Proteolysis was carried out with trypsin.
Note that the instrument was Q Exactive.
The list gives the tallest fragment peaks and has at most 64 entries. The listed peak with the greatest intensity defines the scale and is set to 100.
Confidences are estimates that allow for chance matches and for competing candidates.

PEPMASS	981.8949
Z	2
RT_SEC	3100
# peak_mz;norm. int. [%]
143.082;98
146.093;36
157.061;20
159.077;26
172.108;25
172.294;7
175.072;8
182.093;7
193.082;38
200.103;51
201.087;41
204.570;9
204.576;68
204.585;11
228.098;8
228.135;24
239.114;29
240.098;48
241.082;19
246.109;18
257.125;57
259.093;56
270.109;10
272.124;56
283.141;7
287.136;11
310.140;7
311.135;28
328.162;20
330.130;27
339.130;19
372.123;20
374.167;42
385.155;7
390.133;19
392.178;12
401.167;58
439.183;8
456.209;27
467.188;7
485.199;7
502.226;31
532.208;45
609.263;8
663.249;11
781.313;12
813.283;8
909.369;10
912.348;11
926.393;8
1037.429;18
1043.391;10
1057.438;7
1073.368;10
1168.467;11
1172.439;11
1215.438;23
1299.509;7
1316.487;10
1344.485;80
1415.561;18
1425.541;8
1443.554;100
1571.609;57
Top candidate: AAEEMMNDAHDEVQQASS (very high)
Calculated mass: 1961.7731 Da; Precursor mass error: +1.1 ppm; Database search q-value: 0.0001; Order not shown by the fragments: N7-D11, Q15-A16
Fragment assignments: 193.082 = y2+ | 392.178 = y4+ | 143.082 = b2+ | 272.124 = b3+ | 401.167 = b4+ | 532.208 = b5+ | 663.249 = b6+ | 1215.438 = b11+ | 1344.485 = b12+ | 1443.554 = b13+ | 1571.609 = b14+ | 175.072 = y2-H2O+ | 246.109 = y3-H2O+ | 374.167 = y4-H2O+ | 502.226 = y5-H2O+ | 1425.541 = b13-H2O+ | 1316.487 = a12+ | 1415.561 = a13+ | 159.077 = int. AS | 172.108 = int. QA-CO | 200.103 = int. QA | 201.087 = int. AE | 228.135 = int. VQ | 241.082 = int. EE-H2O | 257.125 = int. QQ | 259.093 = int. EE | 287.136 = int. QAS | 328.162 = int. QQA | 330.130 = int. AEE | 372.123 = int. EEM-H2O | 390.133 = int. EEM